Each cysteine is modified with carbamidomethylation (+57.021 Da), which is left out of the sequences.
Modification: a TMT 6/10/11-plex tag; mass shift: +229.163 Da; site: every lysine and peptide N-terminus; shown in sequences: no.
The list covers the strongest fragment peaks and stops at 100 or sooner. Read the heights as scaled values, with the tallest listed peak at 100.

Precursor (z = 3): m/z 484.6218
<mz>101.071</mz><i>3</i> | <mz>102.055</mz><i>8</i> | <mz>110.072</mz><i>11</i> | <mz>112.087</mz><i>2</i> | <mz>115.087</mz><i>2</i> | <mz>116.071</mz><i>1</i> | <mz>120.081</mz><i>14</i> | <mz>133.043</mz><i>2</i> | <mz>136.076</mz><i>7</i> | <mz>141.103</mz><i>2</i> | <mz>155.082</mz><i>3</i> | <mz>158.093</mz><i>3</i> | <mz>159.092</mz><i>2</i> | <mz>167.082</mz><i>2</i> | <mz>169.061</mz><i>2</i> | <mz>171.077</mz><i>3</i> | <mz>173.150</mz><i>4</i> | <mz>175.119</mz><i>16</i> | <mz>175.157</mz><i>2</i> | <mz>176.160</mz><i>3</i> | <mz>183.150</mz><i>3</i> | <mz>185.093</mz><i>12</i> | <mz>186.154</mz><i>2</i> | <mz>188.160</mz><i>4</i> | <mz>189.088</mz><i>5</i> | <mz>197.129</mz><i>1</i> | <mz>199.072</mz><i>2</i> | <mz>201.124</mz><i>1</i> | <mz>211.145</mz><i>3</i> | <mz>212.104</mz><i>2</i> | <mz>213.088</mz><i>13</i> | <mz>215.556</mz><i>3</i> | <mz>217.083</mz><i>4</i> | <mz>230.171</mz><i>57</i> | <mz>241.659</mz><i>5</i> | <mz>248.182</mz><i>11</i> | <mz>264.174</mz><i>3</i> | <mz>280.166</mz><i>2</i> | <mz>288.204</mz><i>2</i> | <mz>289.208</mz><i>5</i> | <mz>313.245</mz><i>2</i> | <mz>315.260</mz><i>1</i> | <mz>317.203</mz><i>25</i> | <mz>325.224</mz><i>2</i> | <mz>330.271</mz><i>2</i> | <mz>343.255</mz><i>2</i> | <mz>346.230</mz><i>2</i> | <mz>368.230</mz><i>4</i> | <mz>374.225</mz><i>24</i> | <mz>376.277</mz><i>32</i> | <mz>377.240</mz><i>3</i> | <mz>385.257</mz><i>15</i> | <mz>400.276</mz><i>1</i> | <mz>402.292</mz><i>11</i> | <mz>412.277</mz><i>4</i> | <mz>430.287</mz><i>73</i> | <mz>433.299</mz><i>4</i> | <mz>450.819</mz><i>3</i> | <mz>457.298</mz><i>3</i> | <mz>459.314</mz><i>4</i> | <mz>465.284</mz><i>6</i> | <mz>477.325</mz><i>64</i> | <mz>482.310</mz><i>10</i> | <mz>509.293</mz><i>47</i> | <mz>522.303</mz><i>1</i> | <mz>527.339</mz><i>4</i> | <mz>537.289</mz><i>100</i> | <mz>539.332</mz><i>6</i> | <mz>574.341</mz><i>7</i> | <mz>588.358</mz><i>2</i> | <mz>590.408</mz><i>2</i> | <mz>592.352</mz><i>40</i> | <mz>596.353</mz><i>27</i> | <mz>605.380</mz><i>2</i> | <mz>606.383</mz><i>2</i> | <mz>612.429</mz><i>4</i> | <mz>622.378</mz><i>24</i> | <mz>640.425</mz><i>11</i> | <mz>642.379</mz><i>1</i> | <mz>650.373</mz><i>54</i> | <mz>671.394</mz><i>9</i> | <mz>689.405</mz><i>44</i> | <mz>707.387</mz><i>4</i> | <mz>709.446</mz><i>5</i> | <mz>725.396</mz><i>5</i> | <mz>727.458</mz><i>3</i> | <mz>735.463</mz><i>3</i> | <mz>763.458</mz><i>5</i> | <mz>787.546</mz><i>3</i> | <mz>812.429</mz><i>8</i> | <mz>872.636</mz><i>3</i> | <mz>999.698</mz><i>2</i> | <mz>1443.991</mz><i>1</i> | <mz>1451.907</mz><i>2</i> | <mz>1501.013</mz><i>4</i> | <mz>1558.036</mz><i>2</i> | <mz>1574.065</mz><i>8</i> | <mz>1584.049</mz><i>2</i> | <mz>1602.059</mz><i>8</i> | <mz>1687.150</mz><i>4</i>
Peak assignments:
| m/z | ion |
|---|---|
| 175.119 | y1 |
| 288.204 | y2 |
| 385.257 | y3 |
| 482.310 | y4 |
| 241.659 | y4^2+ |
| 539.332 | y5 |
| 596.353 | y6 |
| 725.396 | y7 |
| 812.429 | y8 |
| 317.203 | b1 |
| 430.287 | b2 |
| 527.339 | b3 |
| 640.425 | b4 |
| 727.458 | b5 |
| 158.093 | y1-17 |
| 368.230 | y3-17 |
| 465.284 | y4-17 |
| 522.303 | y5-17 |
| 707.387 | y7-18 |
| 412.277 | b2-18 |
| 709.446 | b5-18 |
| 289.208 | a1 |
| 402.292 | a2 |
| 612.429 | a4 |
| 212.104 | int GGP |
| 102.055 | immonium E |
| 112.087 | immonium R-17 |
| 230.171 | tag ion |
Candidates, best first:
#1 SLPLSEGGPPLR (highly likely)
Formula: C62[13C]4H111N16[15N]O19
Calculated monoisotopic mass: 1450.8347 Da
Matched intensity: 33%
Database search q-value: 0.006
Protein: Msx2-interacting protein (SPEN, Q96T58)

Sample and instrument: The sample comes from Homo sapiens. Recorded for this sample: strain: iPSC line with NKX2-1 GFP and SFTPC tdTomato reporters; material: iPSC-derived alveolar epithelial type 2 cells; genotype: doxycycline-inducible KRAS G12D in AAVS1; extract: whole proteome; tmt mix: doxycycline vs vehicle. Digest: trypsin. Spectra were acquired on Q Exactive HF-X. Charge deconvolution was applied to those fragments whose charge was readable.